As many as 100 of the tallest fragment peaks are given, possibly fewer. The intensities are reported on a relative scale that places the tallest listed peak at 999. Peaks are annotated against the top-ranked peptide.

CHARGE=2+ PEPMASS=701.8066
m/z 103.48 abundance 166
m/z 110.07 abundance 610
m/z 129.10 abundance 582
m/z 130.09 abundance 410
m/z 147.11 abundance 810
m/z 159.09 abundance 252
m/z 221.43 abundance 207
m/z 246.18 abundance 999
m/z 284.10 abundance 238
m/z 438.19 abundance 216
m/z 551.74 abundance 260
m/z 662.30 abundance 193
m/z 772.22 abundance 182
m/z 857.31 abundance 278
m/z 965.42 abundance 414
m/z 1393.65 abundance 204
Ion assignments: 147.11 is y1; 246.18 is y2; 965.42 is y9; 551.74 is y10++; 438.19 is b3; 129.10 is y1-H2O; 130.09 is y1-NH3; 284.10 is b2-NH3; 110.07 is immonium H; 159.09 is immonium W
Match: WNHGDMTAEDVK
P(correct): 0.90
Molecular formula: C59H87N17O21S; Matched intensity: 80%; Backbone bonds with an ion: 4 of 11; Source protein: Dihydroxy-acid dehydratase (ilvD, Q04I44); Residues: 173-184; Precursor neutral mass: 1401.599 Da

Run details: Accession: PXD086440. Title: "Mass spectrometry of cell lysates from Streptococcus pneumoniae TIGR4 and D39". Species listed for the study: Streptococcus pneumoniae TIGR4 and Streptococcus pneumoniae D39. Experimental condition: strain: D39; genotype: wild type; material: cell lysate; extract: size-exclusion fractions 4-5, >10 kDa, SDS-PAGE band. Peptides were generated by digestion with trypsin. Mass spectrometer used: Q Exactive HF.